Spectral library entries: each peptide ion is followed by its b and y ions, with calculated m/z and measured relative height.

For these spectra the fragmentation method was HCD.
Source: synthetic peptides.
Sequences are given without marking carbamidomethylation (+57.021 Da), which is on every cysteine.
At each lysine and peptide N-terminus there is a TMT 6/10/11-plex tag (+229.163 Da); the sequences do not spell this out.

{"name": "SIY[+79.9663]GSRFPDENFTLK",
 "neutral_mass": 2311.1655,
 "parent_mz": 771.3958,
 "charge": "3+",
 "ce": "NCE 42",
 "mz": [317.202,376.276,430.286,487.239,489.360,560.773,590.407,666.813,673.316,730.337,731.334,737.476,788.356,817.369,820.436,851.519,973.471,980.561,1192.641,1339.710],
 "intensity": [43.0,100.0,30.0,18.0,53.0,3.0,36.0,26.0,13.0,11.0,5.0,15.0,3.0,8.0,4.0,13.0,3.0,14.0,17.0,4.0],
 "label": ["b1","y1","b2","b6++","y2","b7++","y3","b9++","b3","b4","b10++","y4","b11++","b5","y12++","y5","b6","y6","y8","y9"]}

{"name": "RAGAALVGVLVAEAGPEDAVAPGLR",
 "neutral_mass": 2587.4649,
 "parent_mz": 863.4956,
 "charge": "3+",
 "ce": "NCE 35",
 "mz": [175.119,328.706,345.224,385.248,386.271,434.782,442.277,463.293,512.827,514.330,569.369,612.383,618.903,654.422,656.404,683.420,718.943,754.462,769.488,782.972,798.447,868.557,925.578,927.489,953.533,989.052,1081.564,1137.731,1152.601,1236.799,1281.643,1307.836,1352.680,1436.879,1451.749,1507.916,1720.923],
 "intensity": [10.0,2.0,1.0,10.0,2.0,12.0,30.0,76.0,100.0,4.0,98.0,12.0,37.0,23.0,4.0,48.0,21.0,6.0,9.0,4.0,19.0,8.0,38.0,7.0,4.0,1.0,54.0,20.0,34.0,5.0,19.0,3.0,32.0,8.0,13.0,3.0,1.0],
 "label": ["y1","b5++","y3","b6++","b1","b7++","y4","b8++","b9++","b3","b10++","y6","b11++","b12++","b5","y7","b13++","b14++","b6","b15++","y8","b7","b8","y9","b18++","b19++","y11","b10","y12","b11","y13","b12","y14","b13","y15","b14","y18"]}

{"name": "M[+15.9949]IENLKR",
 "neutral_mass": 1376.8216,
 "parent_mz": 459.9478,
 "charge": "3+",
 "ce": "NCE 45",
 "mz": [175.119,266.692,323.234,377.206,380.256,444.777,490.290,501.319,532.377,759.504,888.546],
 "intensity": [100.0,3.0,5.0,12.0,19.0,8.0,5.0,20.0,2.0,2.0,5.0],
 "label": ["y1","y2++","y3++","b1","y4++","y5++","b2","y6++","y2","y4","y5"]}

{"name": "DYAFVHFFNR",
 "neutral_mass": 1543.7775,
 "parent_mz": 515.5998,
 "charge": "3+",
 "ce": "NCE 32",
 "mz": [175.119,289.162,345.197,360.682,410.217,436.230,481.750,483.751,508.260,555.284,579.298,583.299,600.801,628.819,720.358,726.366,819.426,825.434,966.494,1037.532],
 "intensity": [14.0,5.0,10.0,69.0,6.0,33.0,20.0,2.0,15.0,5.0,60.0,98.0,3.0,1.0,67.0,100.0,10.0,66.0,3.0,1.0],
 "label": ["y1","y2","b1","y5++","y6++","y3","b6++","y7++","b2","b7++","b3","y4","y9++","b8++","y5","b4","y6","b5","y7","y8"]}

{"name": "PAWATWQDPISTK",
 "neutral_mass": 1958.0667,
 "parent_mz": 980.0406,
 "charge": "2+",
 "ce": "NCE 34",
 "mz": [376.276,398.260,477.323,564.355,584.339,655.377,677.440,756.424,774.492,889.519,942.503,1017.578,1070.562,1185.589,1203.657,1304.705,1375.742,1395.726,1561.821],
 "intensity": [21.0,29.0,13.0,27.0,26.0,25.0,2.0,20.0,100.0,12.0,5.0,6.0,8.0,40.0,6.0,7.0,5.0,2.0,2.0],
 "label": ["y1","b2","y2","y3","b3","b4","y4","b5","y5","y6","b6","y7","b7","b8","y8","y9","y10","b10","y11"]}

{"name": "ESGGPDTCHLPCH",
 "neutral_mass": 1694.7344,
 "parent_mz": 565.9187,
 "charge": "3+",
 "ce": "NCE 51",
 "mz": [156.077,207.084,316.107,359.213,413.160,446.245,503.266,526.244,560.288,657.341,772.367,873.415,1033.446],
 "intensity": [100.0,3.0,26.0,27.0,20.0,19.0,30.0,2.0,68.0,1.0,30.0,5.0,2.0],
 "label": ["y1","y3++","y2","b1","y3","b2","b3","y4","b4","b5","b6","b7","b8"]}

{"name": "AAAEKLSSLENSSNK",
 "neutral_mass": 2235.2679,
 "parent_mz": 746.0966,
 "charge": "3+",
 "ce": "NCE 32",
 "mz": [376.276,465.295,490.319,521.837,565.353,577.351,608.869,664.383,665.411,729.932,778.426,786.953,830.470,907.468,929.582,1020.552,1107.584,1129.698,1194.616,1216.730,1307.700],
 "intensity": [42.0,100.0,28.0,66.0,71.0,49.0,75.0,50.0,39.0,52.0,63.0,17.0,5.0,41.0,16.0,11.0,8.0,6.0,13.0,6.0,4.0],
 "label": ["y1","b5++","y2","b6++","b7++","y3","b8++","y4","b9++","b10++","y5","b11++","b12++","y6","b5","y7","y8","b7","y9","b8","y10"]}

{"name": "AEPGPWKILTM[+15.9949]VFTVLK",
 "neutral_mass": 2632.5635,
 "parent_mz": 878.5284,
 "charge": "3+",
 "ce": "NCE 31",
 "mz": [301.207,376.276,430.250,489.360,588.428,612.861,669.403,689.476,725.945,776.469,836.544,849.986,899.521,935.613,973.055,1023.579,1025.631,1073.113,1102.668,1129.655,1167.189,1183.696],
 "intensity": [21.0,84.0,100.0,63.0,17.0,37.0,57.0,36.0,74.0,41.0,77.0,37.0,52.0,25.0,43.0,34.0,13.0,21.0,87.0,25.0,14.0,21.0],
 "label": ["b1","y1","b2","y2","y3","b7++","b8++","y4","b9++","b10++","y5","b11++","b12++","y6","b13++","b14++","y13++","b15++","y15++","b16++","y16++","y8"]}

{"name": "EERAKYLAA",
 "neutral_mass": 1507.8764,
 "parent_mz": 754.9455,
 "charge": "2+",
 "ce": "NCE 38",
 "mz": [161.092,359.213,488.255,511.321,536.829,575.843,618.361,644.357,674.903,710.422,715.394,794.497,865.534,1150.678],
 "intensity": [5.0,24.0,17.0,47.0,27.0,100.0,55.0,22.0,91.0,96.0,10.0,9.0,19.0,14.0],
 "label": ["y2","b1","b2","y7++","b5++","y8++","b6++","b3","b7++","b8++","b4","y5","y6","y8"]}

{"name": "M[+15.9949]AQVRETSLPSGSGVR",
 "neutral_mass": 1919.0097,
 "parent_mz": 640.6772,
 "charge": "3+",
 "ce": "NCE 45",
 "mz": [175.119,274.187,330.177,331.209,377.206,418.241,448.243,475.262,545.280,562.294,574.800,576.301,623.331,631.342,659.347,672.865,675.370,736.894,772.431,859.463,960.513,1089.553],
 "intensity": [80.0,4.0,8.0,6.0,4.0,5.0,5.0,14.0,4.0,26.0,5.0,9.0,5.0,4.0,100.0,4.0,3.0,5.0,48.0,24.0,25.0,23.0],
 "label": ["y1","y2","y7++","y3","b1","y4","b2","y5","y11++","y6","b8++","b3","y12++","b9++","y7","y13++","b4","y14++","y8","y9","y10","y11"]}

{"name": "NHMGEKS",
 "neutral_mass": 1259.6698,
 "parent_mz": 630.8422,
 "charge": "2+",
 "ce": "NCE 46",
 "mz": [344.213,463.308,481.272,592.350,612.313,649.372,669.334,780.412,798.377,917.471],
 "intensity": [100.0,33.0,73.0,8.0,26.0,50.0,11.0,30.0,20.0,10.0],
 "label": ["b1","y2","b2","y3","b3","y4","b4","y5","b5","y6"]}

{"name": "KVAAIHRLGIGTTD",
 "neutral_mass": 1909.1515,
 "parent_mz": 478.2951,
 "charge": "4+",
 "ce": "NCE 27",
 "mz": [134.045,235.092,294.218,343.752,379.270,412.276,414.789,449.971,468.978,471.331,506.673,525.680,559.363,593.045,788.017,838.540],
 "intensity": [30.0,24.0,1.0,1.0,2.0,4.0,4.0,1.0,5.0,6.0,14.0,45.0,100.0,59.0,1.0,1.0],
 "label": ["y1","y2","b1++","b2++","b3++","b7+++","b4++","b8+++","b9+++","b5++","b10+++","b11+++","b12+++","b13+++","b11++","b12++"]}